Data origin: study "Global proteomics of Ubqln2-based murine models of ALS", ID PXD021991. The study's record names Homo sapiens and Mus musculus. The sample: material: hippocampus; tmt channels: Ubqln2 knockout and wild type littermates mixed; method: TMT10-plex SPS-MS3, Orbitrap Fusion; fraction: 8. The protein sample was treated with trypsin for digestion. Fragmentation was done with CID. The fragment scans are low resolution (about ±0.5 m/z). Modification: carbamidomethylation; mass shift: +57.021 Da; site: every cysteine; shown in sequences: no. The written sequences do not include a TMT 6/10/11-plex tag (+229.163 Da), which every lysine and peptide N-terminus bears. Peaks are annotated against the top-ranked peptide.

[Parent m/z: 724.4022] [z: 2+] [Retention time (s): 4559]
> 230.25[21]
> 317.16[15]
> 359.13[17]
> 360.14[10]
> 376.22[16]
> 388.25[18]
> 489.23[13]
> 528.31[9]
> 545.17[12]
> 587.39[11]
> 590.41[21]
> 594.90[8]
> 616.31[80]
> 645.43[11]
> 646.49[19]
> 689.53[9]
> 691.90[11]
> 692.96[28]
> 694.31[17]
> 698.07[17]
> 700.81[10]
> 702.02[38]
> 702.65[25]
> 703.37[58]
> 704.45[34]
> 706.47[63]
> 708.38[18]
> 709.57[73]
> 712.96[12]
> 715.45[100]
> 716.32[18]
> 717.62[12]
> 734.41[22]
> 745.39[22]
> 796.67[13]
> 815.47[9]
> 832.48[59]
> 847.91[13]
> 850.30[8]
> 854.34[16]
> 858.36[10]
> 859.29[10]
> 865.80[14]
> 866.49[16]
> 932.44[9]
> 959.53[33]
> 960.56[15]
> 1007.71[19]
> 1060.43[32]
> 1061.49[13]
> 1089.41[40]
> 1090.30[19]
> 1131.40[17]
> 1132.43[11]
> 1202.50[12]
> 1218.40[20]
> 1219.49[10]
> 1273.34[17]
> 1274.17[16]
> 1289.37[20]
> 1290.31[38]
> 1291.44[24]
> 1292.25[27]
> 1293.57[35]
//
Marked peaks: 359.13 y3 +IAR, 616.31 y5 +QE, 745.39 y6 +E, 858.36 y7 +L, 959.53 y8 +T, 1060.43 y9 +T, 317.16 b1 +S, 388.25 b2 +A, 489.23 b3 +T, 590.41 b4 +T, 703.37 b5 +L, 832.48 b6 +E, 1089.41 b8 +QE, 1202.50 b9 +I, 715.45 precursor-18^2, 704.45 b5+i, 1061.49 y9+i, 1090.30 b8+i
Ranking: {"SATTLEQEIAR": "very strong, 99%"}
Calculated monoisotopic mass: 1446.7881 Da | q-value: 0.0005 | From protein: DnaJ homolog subfamily C member 17 (Dnajc17, Q91WT4) | Position in protein: 120-130 | Taxon: Mus musculus | Residues whose order the peaks leave open: Q7-E8, A10-R11